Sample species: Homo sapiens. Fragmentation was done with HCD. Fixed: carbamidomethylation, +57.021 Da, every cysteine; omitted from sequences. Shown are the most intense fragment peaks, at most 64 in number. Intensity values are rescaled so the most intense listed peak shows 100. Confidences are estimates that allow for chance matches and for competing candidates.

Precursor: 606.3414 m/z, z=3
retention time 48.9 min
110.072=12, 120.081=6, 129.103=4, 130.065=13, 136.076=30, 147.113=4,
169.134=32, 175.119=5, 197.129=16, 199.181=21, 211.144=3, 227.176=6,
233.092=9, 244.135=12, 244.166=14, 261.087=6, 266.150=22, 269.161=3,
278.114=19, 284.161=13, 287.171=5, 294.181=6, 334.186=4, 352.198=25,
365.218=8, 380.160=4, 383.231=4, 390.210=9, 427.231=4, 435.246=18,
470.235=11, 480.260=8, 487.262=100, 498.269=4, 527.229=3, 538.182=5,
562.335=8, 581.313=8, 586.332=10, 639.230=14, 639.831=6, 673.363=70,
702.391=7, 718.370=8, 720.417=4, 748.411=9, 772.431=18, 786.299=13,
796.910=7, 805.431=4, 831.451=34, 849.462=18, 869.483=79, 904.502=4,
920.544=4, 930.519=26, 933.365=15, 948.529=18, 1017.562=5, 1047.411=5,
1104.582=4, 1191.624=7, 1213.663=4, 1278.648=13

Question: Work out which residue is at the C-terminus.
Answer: R = arginine.

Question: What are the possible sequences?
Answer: {"TLHPLWTVPVSVPGGTR": 0.99}

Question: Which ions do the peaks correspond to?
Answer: 175.119 (y1) | 390.210 (y4) | 487.262 (y5) | 244.135 (y5++) | 586.332 (y6) | 673.363 (y7) | 772.431 (y8) | 869.483 (y9) | 435.246 (y9++) | 352.198 (b3) | 562.335 (b5) | 748.411 (b6) | 849.462 (b7) | 948.529 (b8) | 470.235 (y5-NH3) | 197.129 (b2-H2O) | 334.186 (b3-H2O) | 831.451 (b7-H2O) | 930.519 (b8-H2O) | 1213.663 (b11-H2O) | 720.417 (a6) | 211.144 (internal PL) | 266.150 (internal PVS-H2O) | 284.161 (internal PVS) | 383.231 (internal VPVS) | 498.269 (internal PLWT) | 110.072 (imm(H))

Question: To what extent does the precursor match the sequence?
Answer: Taking 606.3405 as the calculated m/z, the error equals +1.5 ppm.

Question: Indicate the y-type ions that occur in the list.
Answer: y1, y4, y5, y6, y7, y8 and y9.

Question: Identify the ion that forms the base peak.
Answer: The annotation at m/z 487.262 is y5, which stands for the last 5 residues (PGGTR), charge 1+.

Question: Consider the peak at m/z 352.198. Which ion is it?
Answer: Ion: b3. m/z: 352.198. Corresponds to the first 3 residues (TLH), charge 1+.